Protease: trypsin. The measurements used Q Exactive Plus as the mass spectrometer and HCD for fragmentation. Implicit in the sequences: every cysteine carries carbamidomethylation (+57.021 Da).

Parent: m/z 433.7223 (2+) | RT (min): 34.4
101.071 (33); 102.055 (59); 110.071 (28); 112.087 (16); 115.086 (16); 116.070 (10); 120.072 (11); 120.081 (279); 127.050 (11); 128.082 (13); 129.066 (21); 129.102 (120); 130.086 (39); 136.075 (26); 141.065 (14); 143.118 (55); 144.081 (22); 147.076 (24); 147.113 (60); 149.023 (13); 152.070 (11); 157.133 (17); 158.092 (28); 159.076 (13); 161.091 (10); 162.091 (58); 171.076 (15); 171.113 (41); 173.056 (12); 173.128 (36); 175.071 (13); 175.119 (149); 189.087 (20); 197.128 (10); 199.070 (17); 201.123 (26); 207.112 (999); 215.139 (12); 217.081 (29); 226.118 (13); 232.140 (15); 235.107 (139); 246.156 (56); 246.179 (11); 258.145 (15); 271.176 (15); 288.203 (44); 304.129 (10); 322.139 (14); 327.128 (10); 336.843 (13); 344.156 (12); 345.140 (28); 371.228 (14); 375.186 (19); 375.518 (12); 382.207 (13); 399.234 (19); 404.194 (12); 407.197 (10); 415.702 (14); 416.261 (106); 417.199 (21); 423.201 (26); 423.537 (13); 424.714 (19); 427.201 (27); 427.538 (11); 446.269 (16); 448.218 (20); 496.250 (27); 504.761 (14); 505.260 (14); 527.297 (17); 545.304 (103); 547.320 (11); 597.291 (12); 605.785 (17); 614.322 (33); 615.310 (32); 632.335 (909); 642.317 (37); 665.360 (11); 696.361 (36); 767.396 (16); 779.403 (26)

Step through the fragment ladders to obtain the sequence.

Charge 2+ and m/z 433.7223 put the neutral mass of the precursor at 865.430 Da.

y ions read from the C-terminal end; the starting point is water plus a proton (19.018):
y1 175.119: +156.101 = R
y2 288.203: +113.084 = L/I
y3 416.261: +128.058 = Q
y4 545.304: +129.043 = E
y5 632.335: +87.031 = S
y6 779.403: +147.068 = F
From the final y ion to the full peptide (MH+): 87.03 = S

The b-ion series, read from the N-terminus, with a start of 1.007 (one proton):
b2 235.107: +234.100 = a mass that would fit A + Y, or F + S, or H + P
b3 322.139: +87.032 = S

Peptide: SFSEQLR | calculated mass: 865.429 Da. The mass differences alone cannot distinguish L from I.

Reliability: secure, 99%
Labelled peaks: 101.071 -> imm Q, 102.055 -> imm E, 112.087 -> imm R-NH3, 120.081 -> imm F, 158.092 -> y1-NH3, 175.119 -> y1, 189.087 -> int. SE-CO, 199.070 -> int. SE-H2O, 207.112 -> a2, 217.081 -> int. SE, 235.107 -> b2, 271.176 -> y2-NH3, 288.203 -> y2, 304.129 -> b3-H2O, 322.139 -> b3, 327.128 -> int. SEQ-H2O, 345.140 -> int. SEQ, 399.234 -> y3-NH3, 416.261 -> y3, 424.714 -> prec-H2O++, 527.297 -> y4-H2O, 545.304 -> y4, 614.322 -> y5-H2O, 615.310 -> y5-NH3, 632.335 -> y5, 779.403 -> y6